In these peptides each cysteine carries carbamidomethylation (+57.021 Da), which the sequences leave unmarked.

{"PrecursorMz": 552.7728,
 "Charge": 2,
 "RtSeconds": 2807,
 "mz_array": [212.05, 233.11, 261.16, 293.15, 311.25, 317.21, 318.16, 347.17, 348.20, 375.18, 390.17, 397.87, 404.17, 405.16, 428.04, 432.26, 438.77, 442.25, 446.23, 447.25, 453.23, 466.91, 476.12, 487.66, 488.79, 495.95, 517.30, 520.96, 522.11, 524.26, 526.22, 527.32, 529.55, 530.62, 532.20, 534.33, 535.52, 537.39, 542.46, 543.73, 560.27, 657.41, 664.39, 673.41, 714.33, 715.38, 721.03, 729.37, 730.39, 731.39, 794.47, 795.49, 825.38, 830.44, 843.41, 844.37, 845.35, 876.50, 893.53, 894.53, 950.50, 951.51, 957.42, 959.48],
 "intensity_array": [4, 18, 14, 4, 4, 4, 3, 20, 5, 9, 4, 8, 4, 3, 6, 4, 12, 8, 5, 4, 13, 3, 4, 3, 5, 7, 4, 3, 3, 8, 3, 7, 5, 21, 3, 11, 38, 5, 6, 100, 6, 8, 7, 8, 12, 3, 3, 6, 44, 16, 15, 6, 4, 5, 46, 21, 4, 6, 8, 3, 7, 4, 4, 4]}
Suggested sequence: GPGYGLNEAAR
Match probability: 99%
Other candidates: none in contention
Modified residues: none
Monoisotopic mass: 1103.5360 Da
Precursor error: -4.5 ppm
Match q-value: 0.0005
Observed mass: 1103.531 Da
Order not shown by the fragments: G1-P2, A9-R11
Interpreted peaks:
317.21,y(3)
446.23,y(4)
560.27,y(5)
673.41,y(6)
730.39,y(7)
893.53,y(8)
950.50,y(9)
212.05,b(3)
375.18,b(4)
432.26,b(5)
876.50,y(8)-NH3
527.32,b(6)-H2O
347.17,a(4)
404.17,a(5)
517.30,a(6)
543.73,precursor-H2O^2+
731.39,y(7) M+1
894.53,y(8) M+1
951.51,y(9) M+1

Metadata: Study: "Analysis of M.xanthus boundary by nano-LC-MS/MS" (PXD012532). Source organism: Myxococcus xanthus DK 1622. The sample: strain: DK1622; material: colony cells from interaction zone; medium: CTT agar (1.5%); pairing: wild type with wild type (non-boundary); genotype: wild type. The digest was prepared with trypsin. MS2 spectra: CID, acquired on LTQ Orbitrap Velos. The fragment scans are low resolution (about ±0.5 m/z).